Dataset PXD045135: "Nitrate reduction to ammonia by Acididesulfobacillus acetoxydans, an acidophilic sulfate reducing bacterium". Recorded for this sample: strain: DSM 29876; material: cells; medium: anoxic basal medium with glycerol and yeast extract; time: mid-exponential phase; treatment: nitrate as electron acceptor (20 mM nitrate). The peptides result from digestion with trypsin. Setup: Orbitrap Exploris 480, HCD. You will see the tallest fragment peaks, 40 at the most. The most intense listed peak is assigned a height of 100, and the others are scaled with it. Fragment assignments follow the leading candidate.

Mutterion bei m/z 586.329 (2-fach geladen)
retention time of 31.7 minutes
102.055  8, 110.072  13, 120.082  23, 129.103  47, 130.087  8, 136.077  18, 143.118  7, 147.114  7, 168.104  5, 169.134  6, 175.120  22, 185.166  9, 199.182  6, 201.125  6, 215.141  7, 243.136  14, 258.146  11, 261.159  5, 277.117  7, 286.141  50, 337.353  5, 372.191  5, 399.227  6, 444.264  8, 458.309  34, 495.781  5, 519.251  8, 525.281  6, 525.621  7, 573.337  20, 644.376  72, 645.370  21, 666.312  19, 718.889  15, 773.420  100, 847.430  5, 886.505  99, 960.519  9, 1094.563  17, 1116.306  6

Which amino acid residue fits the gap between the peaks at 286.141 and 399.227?
The separation is 113.086, consistent with leucine or isoleucine (L/I) at residue mass 113.084.

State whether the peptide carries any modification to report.
No, none to report.

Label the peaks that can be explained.
y1 (175.12) | y4 (458.31) | y5 (573.34) | y6 (644.38) | y7 (773.42) | y8 (886.51) | b3 (286.14) | b4 (399.23) | a3 (258.15) | int(LE-CO) (215.14) | int(LE) (243.14) | imm(E) (102.06)

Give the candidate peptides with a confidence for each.
1. DGILEADGLLR	90%

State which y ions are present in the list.
y1, y4, y5, y6, y7 and y8.

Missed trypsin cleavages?
No.

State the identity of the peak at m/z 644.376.
mz=644.376; ion=y6; description=the last 6 residues (ADGLLR), charge 1+

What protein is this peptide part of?
Carbamoyltransferase (DEACI_1593, A0A8S0W3G1), residues 734 to 744.